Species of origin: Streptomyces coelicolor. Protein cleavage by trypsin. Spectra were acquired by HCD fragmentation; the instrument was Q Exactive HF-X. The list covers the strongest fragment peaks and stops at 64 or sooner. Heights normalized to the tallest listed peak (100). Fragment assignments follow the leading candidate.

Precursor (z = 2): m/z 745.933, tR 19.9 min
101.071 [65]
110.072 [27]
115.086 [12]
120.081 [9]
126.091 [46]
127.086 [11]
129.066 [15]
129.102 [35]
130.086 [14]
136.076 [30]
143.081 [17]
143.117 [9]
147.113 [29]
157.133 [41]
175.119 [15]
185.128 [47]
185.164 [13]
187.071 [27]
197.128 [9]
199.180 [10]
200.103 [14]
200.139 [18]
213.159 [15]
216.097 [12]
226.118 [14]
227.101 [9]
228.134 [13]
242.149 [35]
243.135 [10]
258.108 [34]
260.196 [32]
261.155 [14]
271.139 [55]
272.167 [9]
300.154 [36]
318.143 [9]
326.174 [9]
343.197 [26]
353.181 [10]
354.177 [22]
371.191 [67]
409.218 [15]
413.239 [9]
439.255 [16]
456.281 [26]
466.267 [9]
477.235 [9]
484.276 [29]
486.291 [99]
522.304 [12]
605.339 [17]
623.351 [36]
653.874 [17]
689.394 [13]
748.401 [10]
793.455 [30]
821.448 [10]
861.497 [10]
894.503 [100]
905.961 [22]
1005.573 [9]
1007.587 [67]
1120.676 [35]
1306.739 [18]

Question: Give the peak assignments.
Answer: 101.071 [internal AG-28], 110.072 [immonium H], 126.091 [immonium K(ac)-17], 129.066 [internal AG], 129.102 [y1-18], 130.086 [y1-17], 143.117 [immonium K(ac)], 147.113 [y1], 157.133 [a2], 185.128 [b2], 187.071 [internal GE], 227.101 [internal PE], 242.149 [b3], 243.135 [internal EL], 258.108 [internal AGE], 260.196 [y2], 300.154 [internal GEL], 343.197 [a4], 353.181 [b4-18], 371.191 [b4], 409.218 [internal TK[Acetyl]H], 413.239 [internal GELI], 456.281 [a5], 466.267 [b5-18], 484.276 [b5], 486.291 [y4], 522.304 [internal ITK[Acetyl]H], 605.339 [y5-18], 623.351 [y5], 653.874 [y11^2], 689.394 [y12^2], 793.455 [y6], 894.503 [y7], 1005.573 [b9], 1007.587 [y8], 1120.676 [y9], 1306.739 [y11]

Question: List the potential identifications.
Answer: LAGELITK[Acetyl]HPELK [99%]